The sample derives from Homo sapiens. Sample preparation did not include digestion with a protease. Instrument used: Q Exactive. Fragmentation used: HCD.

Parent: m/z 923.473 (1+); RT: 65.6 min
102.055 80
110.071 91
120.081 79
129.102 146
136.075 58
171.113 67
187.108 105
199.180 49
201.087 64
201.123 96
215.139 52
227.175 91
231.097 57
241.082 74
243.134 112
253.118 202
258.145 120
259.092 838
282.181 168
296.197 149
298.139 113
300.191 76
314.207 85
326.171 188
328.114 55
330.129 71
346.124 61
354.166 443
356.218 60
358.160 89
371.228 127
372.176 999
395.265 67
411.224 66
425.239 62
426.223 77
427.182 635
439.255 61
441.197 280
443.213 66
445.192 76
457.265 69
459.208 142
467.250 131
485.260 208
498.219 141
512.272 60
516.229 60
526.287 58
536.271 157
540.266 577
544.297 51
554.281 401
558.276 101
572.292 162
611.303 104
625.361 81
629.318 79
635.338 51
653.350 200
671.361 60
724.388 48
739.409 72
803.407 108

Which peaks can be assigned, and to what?
y2+ 253.12
b2+ 259.09
b3+ 372.18
b4+ 485.26
b5+ 572.29
b6+ 671.36
b4-H2O+ 467.25
b5-H2O+ 554.28
b6-H2O+ 653.35
b7-H2O+ 724.39
a1+ 102.06
a2+ 231.10
a4+ 457.27
a5+ 544.30
internal SVA 258.15
internal LSV-H2O 282.18
internal ILS-H2O 296.20
internal LSV 300.19
internal ILS 314.21
internal EIL 356.22
internal LSVA 371.23
immonium Y 136.08

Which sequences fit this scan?
EEILSVAY, probability 0.98